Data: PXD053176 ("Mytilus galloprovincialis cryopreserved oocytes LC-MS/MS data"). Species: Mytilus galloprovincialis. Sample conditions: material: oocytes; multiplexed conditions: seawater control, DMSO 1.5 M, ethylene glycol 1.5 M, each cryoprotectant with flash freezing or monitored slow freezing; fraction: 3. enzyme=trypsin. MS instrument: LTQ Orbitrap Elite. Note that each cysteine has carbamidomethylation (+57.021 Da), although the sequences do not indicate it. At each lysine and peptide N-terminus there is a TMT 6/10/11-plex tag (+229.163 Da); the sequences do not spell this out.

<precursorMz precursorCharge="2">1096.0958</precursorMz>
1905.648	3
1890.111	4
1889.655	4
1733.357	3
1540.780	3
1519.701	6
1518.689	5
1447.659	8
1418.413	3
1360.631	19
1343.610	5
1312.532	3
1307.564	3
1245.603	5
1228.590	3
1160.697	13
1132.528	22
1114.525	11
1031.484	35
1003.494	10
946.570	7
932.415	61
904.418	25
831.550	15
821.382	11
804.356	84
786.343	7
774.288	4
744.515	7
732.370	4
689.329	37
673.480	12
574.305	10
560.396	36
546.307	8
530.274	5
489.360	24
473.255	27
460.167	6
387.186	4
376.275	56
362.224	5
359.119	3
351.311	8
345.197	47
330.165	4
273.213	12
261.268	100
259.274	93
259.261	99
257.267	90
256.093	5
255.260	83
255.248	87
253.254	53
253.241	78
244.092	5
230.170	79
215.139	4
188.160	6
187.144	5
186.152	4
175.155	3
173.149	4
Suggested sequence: DQTDDQVTIDSALAIK
P(correct): 0.99
Alternative assignments: -
Modifications: only the fixed ones
Precursor mass error: -0.7 ppm
Backbone bonds with an ion: 15 of 15
Neutral mass: 2190.177 Da
Residues the ladder does not order: none
Assigned peaks: 230.170 whole tag, 330.165 internal TID, 345.197 b1, 359.119 internal DDQ, 376.275 y1, 387.186 internal IDSA, 460.167 internal QTDD, 473.255 b2, 489.360 y2, 546.307 a3, 560.396 y3, 574.305 b3, 673.480 y4, 689.329 b4, 744.515 y5, 786.343 b5-H2O, 804.356 b5, 831.550 y6, 904.418 a6, 932.415 b6, 946.570 y7, 1003.494 a7, 1031.484 b7, 1114.525 b8-H2O, 1132.528 b8, 1160.697 y9, 1228.590 b9-NH3, 1245.603 b9, 1343.610 b10-NH3, 1360.631 b10